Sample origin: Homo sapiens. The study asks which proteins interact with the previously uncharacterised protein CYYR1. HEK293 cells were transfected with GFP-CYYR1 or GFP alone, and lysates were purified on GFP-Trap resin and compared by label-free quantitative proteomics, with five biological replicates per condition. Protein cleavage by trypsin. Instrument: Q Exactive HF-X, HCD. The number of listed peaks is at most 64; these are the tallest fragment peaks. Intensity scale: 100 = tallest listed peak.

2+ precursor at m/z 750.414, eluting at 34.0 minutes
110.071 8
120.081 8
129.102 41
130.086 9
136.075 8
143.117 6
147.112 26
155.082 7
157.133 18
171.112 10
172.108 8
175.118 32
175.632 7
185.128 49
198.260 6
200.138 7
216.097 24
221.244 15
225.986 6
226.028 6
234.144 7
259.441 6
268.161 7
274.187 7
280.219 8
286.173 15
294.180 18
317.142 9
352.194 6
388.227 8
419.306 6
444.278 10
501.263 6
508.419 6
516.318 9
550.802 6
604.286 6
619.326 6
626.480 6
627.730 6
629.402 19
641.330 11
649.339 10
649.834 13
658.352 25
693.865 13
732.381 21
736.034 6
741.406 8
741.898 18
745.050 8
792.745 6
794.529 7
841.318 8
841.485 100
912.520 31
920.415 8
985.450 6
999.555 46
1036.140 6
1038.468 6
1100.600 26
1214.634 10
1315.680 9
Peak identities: 157.13 (a2), 175.12 (y1), 185.13 (b2), 216.10 (internal-TN), 268.16 (b3-H2O), 274.19 (y2), 286.17 (b3), 317.14 (internal-TNT), 388.23 (y3), 501.26 (b5), 516.32 (y4), 550.80 (y10²⁺), 629.40 (y5), 641.33 (b7-H2O), 649.34 (y12-H2O²⁺), 649.83 (y12-NH3²⁺), 658.35 (y12²⁺), 693.87 (y13²⁺), 741.41 (parent-H2O²⁺), 741.90 (parent-NH3²⁺), 841.49 (y7), 912.52 (y8), 999.56 (y9), 1100.60 (y10), 1214.63 (y11), 1315.68 (y12)
Interpretation: LATNTSAPDLKNVR
Probability correct: 99%
Mods: none
Monoisotopic mass: 1498.8104 Da
Bond coverage: 12 of 13
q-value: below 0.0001
Protein: Microtubule-associated protein 4 (MAP4, P27816)
Residues whose order the peaks leave open: P8-D9